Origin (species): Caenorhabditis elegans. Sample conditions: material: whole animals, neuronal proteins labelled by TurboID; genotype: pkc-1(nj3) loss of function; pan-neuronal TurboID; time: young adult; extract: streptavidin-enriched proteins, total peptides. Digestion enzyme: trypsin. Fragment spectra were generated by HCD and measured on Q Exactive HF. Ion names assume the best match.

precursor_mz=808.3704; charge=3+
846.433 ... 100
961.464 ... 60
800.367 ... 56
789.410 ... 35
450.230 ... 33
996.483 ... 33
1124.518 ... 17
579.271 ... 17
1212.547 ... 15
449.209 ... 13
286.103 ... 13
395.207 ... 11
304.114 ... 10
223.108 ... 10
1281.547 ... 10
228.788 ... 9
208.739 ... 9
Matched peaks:
846.433	y8
961.464	y9
800.367	b7
789.410	y7
450.230	y4
996.483	b9
1124.518	y10
579.271	y5
1212.547	b11
449.209	b8^2
286.103	internal-SES-H2O
395.207	y7^2
304.114	internal-SES
Interpretation: SPSHLDYPVSESYDGPLESTSR
Estimated probability: 0.90
Alternatives: -
Modifications: none
Elemental formula: C104H155N27O40
Intensity explained: 92%
Bonds covered: 10 of 21
From protein: 63 kDa sperm flagellar membrane protein (CELE_ZC247.1, G5EBP5)
Organism: Caenorhabditis elegans
Neutral mass: 2422.089 Da